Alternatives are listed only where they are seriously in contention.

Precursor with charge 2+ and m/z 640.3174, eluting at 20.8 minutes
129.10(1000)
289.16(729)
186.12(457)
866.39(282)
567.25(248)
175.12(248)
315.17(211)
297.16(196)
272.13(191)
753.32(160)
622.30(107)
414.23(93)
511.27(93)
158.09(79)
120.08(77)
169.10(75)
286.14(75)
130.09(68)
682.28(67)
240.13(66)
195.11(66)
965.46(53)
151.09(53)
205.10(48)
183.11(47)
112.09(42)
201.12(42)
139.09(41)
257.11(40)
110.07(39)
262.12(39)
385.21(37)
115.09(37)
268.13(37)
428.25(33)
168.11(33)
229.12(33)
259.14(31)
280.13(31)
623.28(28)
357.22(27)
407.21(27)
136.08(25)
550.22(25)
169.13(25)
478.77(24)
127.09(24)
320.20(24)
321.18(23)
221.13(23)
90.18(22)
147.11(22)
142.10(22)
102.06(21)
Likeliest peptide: GKEVLADYDNR - 0.99
Calculated monoisotopic mass: 1278.6204 Da; Intensity explained: 58%; Cleavages seen: 8 of 10; Source protein: Periplasmic binding family protein (BG04_2005, A0A0B6AGZ1); Protein's organism: Priestia megaterium; Residues whose order the peaks leave open: G1-K2, Y8-D9
Assignments: 175.12 [y1], 289.16 [y2], 567.25 [y4], 682.28 [y5], 753.32 [y6], 866.39 [y7], 965.46 [y8], 186.12 [b2], 315.17 [b3], 414.23 [b4], 158.09 [y1-NH3], 272.13 [y2-NH3], 550.22 [y4-NH3], 168.11 [b2-H2O], 169.10 [b2-NH3], 297.16 [b3-H2O], 201.12 [internal EV-CO], 229.12 [internal EV], 102.06 [E immonium], 112.09 [R-NH3 immonium], 136.08 [Y immonium]

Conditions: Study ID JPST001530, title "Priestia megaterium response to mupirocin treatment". Source organism: Priestia megaterium NBRC 15308 = ATCC 14581. The sample: strain: NBRC 15308 (ATCC 14581). Proteolysis was carried out with trypsin. The peptides were measured on Q Exactive.